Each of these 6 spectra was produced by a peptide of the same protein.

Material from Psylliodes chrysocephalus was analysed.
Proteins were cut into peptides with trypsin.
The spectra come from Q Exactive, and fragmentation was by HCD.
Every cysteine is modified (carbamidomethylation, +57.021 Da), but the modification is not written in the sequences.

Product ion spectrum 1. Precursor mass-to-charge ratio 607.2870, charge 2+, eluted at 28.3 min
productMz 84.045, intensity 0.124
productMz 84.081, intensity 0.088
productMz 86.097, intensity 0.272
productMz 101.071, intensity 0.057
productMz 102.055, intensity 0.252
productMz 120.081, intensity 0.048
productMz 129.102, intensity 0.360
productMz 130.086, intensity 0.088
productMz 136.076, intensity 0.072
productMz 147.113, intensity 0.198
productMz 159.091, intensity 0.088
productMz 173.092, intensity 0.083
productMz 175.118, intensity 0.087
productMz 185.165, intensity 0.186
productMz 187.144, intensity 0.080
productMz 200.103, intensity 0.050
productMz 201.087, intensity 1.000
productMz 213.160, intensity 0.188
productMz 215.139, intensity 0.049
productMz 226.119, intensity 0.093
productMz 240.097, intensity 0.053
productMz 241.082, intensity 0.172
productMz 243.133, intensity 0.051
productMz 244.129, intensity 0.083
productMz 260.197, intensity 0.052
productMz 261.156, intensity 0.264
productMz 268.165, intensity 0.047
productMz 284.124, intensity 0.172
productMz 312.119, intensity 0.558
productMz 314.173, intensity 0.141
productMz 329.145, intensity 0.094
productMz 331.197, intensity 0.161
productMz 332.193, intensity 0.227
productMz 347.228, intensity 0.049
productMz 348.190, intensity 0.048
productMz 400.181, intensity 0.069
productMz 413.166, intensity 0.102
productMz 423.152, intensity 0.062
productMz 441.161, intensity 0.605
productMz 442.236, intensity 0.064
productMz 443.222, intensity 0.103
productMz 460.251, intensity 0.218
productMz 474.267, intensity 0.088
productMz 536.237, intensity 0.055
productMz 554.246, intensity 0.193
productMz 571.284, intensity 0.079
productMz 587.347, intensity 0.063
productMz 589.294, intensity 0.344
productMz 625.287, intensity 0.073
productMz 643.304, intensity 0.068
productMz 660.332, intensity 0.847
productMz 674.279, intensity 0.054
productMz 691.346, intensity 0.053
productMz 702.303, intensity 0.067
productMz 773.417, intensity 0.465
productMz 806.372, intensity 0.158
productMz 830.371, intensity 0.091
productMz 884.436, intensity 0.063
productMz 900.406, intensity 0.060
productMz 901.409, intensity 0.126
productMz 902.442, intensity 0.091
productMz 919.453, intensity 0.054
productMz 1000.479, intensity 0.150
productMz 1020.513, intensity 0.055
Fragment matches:
a1 84.045
immonium K-NH3 84.081
immonium L/I 86.097
immonium Q 101.071
immonium E 102.055
y1-H2O 129.102
y1-NH3 130.086
y1 147.113
int(EA-CO) 173.092
int(QA) 200.103
int(EA) 201.087
int(EL-CO) 215.139
b2 241.082
int(EL) 243.133
y2-NH3 244.129
y2 261.156
a3 284.124
b3 312.119
int(AEL) 314.173
int(AEQ) 329.145
y3 332.193
int(AEQA) 400.181
a4 413.166
b4-H2O 423.152
b4 441.161
y4-NH3 443.222
y4 460.251
b5-H2O 536.237
b5 554.246
y5-H2O 571.284
y5 589.294
b6 625.287
y6-NH3 643.304
y6 660.332
y7 773.417
Candidate sequences:
1) [-17.0265]-QEAELAEQANK | 99%

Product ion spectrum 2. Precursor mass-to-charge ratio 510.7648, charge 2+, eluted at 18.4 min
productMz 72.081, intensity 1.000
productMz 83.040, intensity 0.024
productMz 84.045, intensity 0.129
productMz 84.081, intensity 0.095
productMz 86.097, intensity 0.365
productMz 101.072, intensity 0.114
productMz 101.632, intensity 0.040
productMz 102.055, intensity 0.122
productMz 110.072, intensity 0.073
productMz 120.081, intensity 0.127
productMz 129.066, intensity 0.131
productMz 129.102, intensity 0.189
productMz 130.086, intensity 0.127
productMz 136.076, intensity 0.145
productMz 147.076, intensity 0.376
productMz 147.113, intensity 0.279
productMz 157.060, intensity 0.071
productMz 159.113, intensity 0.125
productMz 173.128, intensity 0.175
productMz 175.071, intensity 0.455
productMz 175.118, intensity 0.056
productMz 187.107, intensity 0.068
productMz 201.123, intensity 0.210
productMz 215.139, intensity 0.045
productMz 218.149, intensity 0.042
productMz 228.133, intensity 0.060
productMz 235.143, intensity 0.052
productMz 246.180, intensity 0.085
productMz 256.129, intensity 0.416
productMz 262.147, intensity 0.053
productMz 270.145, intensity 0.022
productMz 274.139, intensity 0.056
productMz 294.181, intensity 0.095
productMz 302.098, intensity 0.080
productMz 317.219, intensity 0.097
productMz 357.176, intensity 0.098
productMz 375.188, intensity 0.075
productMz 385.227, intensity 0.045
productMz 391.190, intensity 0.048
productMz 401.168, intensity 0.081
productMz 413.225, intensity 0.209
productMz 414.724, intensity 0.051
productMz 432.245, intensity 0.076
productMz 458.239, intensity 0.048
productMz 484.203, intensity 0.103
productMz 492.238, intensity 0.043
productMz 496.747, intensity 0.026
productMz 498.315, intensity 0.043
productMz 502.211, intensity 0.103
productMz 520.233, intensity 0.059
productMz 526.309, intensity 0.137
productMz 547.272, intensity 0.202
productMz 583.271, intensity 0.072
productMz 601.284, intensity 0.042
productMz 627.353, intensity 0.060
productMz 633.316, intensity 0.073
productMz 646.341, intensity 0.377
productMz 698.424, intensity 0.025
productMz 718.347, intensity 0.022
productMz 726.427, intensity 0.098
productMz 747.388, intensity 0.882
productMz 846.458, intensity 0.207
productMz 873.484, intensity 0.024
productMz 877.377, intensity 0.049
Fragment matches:
immonium V 72.081
immonium K-NH3 84.081
y1-H2O 129.102
y1-NH3 130.086
a2 147.076
y1 147.113
b2-H2O 157.060
int(SV-CO) 159.113
int(VT-CO) 173.128
b2 175.071
int(SV) 187.107
int(VT) 201.123
y2 246.180
b3-H2O 256.129
b3 274.139
int(DDA) 302.098
y3 317.219
b4-H2O 357.176
b4 375.188
int(VDDA) 401.168
y8-H2O++ 414.724
y4 432.245
y9-H2O++ 458.239
y5 547.272
y6 646.341
y7 747.388
y8 846.458
Candidate sequences:
1) SSVTVDDAVK | 99%

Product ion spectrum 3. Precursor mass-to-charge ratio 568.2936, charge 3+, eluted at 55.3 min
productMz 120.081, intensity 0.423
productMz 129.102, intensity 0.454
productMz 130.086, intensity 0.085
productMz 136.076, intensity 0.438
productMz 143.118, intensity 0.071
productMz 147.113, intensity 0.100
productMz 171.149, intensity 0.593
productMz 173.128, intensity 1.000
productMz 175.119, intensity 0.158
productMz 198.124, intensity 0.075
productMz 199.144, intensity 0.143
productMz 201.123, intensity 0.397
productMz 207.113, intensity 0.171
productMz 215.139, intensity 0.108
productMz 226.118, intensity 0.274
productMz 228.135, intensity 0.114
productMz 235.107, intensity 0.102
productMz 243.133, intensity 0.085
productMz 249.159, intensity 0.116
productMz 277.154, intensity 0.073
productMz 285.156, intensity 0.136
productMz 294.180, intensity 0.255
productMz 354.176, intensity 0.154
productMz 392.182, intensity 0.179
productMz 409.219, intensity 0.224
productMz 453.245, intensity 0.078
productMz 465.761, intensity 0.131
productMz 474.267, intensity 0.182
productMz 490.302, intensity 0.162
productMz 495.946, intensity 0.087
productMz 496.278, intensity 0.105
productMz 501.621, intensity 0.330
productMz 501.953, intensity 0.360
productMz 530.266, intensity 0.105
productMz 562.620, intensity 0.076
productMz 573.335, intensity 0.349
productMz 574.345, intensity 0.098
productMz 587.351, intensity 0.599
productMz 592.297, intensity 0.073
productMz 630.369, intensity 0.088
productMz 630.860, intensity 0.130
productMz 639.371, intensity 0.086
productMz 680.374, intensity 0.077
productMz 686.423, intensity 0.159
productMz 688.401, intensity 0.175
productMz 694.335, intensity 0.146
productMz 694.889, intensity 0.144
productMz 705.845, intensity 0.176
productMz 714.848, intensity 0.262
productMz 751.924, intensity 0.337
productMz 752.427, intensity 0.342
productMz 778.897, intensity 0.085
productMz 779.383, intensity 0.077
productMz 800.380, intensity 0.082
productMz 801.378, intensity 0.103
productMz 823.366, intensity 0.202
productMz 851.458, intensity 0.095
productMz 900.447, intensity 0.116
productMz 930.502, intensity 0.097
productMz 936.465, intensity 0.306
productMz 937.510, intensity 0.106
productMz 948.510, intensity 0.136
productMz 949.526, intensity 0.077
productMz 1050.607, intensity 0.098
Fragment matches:
immonium Y 136.076
a2 173.128
y1 175.119
b2 201.123
y5++ 294.180
int(YLD) 392.182
y8-H2O++ 465.761
y4 490.302
precursor-NH3+++ 562.620
y5 587.351
b5 592.297
y6 688.401
y7 851.458
y8-H2O 930.502
y8 948.510
Candidate sequences:
1) TVYLDYPYTPTTLR | 99%

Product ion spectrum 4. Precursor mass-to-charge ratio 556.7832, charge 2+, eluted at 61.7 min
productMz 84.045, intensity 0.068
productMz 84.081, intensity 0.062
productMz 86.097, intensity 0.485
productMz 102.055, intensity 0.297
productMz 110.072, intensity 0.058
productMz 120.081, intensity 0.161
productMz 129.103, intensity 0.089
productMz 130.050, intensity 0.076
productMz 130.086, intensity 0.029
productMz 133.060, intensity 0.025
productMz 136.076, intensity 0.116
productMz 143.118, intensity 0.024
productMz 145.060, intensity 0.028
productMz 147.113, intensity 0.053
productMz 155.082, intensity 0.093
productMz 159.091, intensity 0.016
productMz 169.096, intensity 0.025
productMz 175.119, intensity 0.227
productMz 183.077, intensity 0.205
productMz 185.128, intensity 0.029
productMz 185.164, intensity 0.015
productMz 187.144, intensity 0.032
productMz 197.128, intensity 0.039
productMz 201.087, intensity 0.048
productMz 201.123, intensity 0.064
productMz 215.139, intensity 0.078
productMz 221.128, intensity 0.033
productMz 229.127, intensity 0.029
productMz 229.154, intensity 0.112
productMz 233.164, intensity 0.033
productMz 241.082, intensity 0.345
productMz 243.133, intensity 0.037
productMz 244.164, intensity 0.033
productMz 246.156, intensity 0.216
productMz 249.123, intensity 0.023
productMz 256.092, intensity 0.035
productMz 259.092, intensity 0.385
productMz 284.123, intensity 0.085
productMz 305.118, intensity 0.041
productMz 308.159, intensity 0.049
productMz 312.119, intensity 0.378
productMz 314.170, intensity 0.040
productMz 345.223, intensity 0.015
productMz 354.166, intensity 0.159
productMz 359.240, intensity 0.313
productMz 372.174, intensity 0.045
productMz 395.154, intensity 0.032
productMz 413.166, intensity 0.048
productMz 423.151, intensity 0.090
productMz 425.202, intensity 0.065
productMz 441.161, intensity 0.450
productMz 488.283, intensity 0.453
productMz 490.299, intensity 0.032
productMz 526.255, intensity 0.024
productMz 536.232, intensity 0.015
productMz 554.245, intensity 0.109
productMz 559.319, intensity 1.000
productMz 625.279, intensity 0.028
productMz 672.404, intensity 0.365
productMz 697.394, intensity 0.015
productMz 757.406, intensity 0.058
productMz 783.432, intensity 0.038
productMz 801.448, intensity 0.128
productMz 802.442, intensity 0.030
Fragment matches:
a1 84.045
immonium L/I 86.097
immonium E 102.055
a2 155.082
y1 175.119
b2 183.077
int(LA) 185.128
int(AE) 201.087
int(EL-CO) 215.139
y2-NH3 229.127
int(EE-H2O) 241.082
int(EL) 243.133
y2 246.156
int(EE) 259.092
a3 284.123
b3 312.119
int(ELA) 314.170
int(EEL-H2O) 354.166
y3 359.240
int(EEL) 372.174
a4 413.166
b4-H2O 423.151
b4 441.161
y4 488.283
b5-H2O 536.232
b5 554.245
y5 559.319
b6 625.279
y6 672.404
y7-H2O 783.432
y7 801.448
Candidate sequences:
1) [-17.0265]-QAEELAELAR | 99%

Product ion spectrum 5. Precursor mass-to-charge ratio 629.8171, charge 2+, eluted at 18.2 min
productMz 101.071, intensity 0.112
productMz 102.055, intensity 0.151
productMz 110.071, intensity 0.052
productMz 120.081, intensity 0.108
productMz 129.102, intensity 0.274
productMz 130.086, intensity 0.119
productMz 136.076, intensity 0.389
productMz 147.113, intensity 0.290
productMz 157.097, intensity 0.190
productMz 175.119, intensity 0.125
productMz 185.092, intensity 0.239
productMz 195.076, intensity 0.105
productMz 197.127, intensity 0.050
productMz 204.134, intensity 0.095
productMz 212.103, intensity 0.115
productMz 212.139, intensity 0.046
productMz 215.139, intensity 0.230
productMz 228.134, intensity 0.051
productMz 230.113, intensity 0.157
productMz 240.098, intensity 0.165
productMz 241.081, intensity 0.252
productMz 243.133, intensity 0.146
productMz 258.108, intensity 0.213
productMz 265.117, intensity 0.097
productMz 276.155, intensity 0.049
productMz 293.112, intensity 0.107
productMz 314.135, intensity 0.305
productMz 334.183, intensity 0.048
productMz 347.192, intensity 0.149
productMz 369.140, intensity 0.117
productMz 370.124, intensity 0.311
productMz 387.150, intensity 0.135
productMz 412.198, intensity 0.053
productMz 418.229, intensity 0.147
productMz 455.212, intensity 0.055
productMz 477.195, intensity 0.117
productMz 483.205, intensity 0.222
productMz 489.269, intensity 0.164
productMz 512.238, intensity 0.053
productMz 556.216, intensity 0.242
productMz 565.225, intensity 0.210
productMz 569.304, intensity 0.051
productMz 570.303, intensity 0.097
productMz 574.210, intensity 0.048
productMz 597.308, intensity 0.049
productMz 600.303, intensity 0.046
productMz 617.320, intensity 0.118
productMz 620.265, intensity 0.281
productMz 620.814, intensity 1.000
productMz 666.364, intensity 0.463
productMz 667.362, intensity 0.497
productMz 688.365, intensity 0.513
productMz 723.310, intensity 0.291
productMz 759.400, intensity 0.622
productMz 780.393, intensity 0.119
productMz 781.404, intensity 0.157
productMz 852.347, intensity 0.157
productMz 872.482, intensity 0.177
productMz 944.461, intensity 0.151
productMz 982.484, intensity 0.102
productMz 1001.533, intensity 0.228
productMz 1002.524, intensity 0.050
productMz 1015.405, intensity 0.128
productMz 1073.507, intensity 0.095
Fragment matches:
a1 101.071
immonium E 102.055
y1-H2O 129.102
y1-NH3 130.086
y1 147.113
int(EL-CO) 215.139
a2 230.113
b2-H2O 240.098
b2-NH3 241.081
int(EL) 243.133
b2 258.108
y2 276.155
y3 347.192
b3-H2O 369.140
b3-NH3 370.124
b3 387.150
y4 418.229
b4-NH3 483.205
y5 489.269
y6-NH3 600.303
y6 617.320
precursor-H2O++ 620.814
y7 688.365
y8 759.400
y9 872.482
y10 1001.533
Candidate sequences:
1) QEELAAQAAAEK | 99%

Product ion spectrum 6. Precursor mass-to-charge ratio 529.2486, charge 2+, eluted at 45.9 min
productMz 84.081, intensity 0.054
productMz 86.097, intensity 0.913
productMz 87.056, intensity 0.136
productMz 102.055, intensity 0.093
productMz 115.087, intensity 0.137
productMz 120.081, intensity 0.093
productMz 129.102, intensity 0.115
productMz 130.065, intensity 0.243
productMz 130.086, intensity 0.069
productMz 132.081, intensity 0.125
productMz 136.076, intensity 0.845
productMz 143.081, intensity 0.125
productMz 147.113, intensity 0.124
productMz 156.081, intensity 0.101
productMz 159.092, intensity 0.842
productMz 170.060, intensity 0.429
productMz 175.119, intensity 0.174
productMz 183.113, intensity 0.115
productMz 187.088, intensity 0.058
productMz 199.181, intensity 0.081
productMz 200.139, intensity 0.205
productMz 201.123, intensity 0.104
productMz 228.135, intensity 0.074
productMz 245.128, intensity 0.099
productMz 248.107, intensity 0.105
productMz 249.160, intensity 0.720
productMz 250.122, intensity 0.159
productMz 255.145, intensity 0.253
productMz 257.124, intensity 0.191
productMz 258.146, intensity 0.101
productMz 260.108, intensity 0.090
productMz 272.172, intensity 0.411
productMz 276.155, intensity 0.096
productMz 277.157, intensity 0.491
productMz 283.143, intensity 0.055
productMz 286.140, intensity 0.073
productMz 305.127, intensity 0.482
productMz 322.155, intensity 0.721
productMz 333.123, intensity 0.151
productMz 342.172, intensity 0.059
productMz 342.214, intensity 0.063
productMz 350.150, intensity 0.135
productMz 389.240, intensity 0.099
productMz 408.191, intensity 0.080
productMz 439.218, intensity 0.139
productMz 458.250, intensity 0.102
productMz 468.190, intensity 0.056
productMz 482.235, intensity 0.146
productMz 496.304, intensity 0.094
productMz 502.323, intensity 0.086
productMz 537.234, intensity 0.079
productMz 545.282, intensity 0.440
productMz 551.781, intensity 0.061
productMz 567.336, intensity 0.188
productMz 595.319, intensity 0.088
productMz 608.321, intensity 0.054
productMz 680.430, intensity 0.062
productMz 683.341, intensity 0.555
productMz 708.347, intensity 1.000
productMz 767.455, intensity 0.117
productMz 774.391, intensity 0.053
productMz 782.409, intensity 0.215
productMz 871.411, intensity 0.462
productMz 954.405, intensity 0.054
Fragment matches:
immonium Y 136.076
immonium W 159.092
y1 175.119
y2-NH3 255.145
y2 272.172
a2 322.155
b2 350.150
y3 458.250
y4 545.282
y5 708.347
y6 871.411
Candidate sequences:
1) WYYSWPR | 99%

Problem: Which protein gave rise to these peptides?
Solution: Uncharacterized protein (PSYICH_LOCUS8518, A0A9P0GG61).

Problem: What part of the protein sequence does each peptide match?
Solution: WYYSWPR (143-149), TVYLDYPYTPTTLR (208-221), SSVTVDDAVK (484-493), QEELAAQAAAEK (535-546), QAEELAELAR (645-654), QEAELAEQANK (655-665).

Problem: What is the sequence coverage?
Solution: 64 of 888 residues covered (7%).